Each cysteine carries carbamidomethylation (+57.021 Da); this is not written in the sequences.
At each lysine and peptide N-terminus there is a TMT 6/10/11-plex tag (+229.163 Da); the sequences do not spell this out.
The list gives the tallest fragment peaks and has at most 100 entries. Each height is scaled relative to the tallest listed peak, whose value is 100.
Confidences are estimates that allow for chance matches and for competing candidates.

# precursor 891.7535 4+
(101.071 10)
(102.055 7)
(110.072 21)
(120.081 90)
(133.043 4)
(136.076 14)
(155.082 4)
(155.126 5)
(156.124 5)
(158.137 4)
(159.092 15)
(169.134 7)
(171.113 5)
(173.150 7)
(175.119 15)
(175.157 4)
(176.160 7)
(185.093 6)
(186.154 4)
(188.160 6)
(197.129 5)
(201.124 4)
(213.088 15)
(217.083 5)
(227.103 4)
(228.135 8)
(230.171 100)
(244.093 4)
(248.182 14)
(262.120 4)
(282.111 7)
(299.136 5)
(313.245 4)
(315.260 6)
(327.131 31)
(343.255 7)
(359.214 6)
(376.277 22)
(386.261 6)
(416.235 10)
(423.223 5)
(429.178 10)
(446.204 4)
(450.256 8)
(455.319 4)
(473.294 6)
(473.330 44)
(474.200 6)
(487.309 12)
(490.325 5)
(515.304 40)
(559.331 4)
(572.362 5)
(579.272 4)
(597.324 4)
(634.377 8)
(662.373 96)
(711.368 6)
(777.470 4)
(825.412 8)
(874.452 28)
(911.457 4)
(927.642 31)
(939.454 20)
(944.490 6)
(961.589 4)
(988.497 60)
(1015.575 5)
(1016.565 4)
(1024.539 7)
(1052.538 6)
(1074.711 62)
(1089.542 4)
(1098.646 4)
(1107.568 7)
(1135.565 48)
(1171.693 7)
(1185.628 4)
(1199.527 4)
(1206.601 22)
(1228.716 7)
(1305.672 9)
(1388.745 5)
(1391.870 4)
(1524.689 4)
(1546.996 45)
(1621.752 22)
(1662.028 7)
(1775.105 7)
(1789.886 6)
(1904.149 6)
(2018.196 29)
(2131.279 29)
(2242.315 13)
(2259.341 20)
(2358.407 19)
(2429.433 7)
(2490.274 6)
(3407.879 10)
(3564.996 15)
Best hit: EGVFPDNFAVQINELDKDFPKPK
Probability: 99%
Other contenders: none in contention
Mods: only the fixed ones | Matched intensity: 71% | Bonds covered: 19 of 22 | Organism: Homo sapiens | Observed mass: 3562.985 Da
Peaks accounted for:
101.071  imm(Q)
102.055  imm(E)
120.081  imm(F)
171.113  internal AV
185.093  internal PD-CO
213.088  internal PD
228.135  internal VQ
230.171  tag ion
244.093  internal NE
262.120  internal NF
327.131  internal PDN
359.214  b1
376.277  y1
416.235  b2
455.319  y2-H2O
473.294  internal DK
473.330  y2
474.200  internal FPDN
487.309  a3
515.304  b3
634.377  a4
662.373  b4
874.452  b6
927.642  y4
988.497  b7
1074.711  y5
1107.568  a8
1135.565  b8
1206.601  b9
1305.672  b10
1546.996  y7
1662.028  y8
1775.105  y9
1789.886  b14
1904.149  y10
2018.196  y11
2131.279  y12
2242.315  y13-NH3
2259.341  y13
2358.407  y14
2429.433  y15

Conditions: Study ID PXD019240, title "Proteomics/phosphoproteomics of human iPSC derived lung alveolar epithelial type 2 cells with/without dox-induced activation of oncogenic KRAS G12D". The sample was sourced from Homo sapiens. Experimental condition: strain: iPSC line with NKX2-1 GFP and SFTPC tdTomato reporters; material: iPSC-derived alveolar epithelial type 2 cells; genotype: doxycycline-inducible KRAS G12D in AAVS1; extract: whole proteome; tmt mix: doxycycline vs vehicle. Peptides were generated by digestion with trypsin. Instrument for these spectra: Q Exactive HF-X. Peaks come from MaxQuant's processed lists, in which most multiply charged fragments are given as 1+.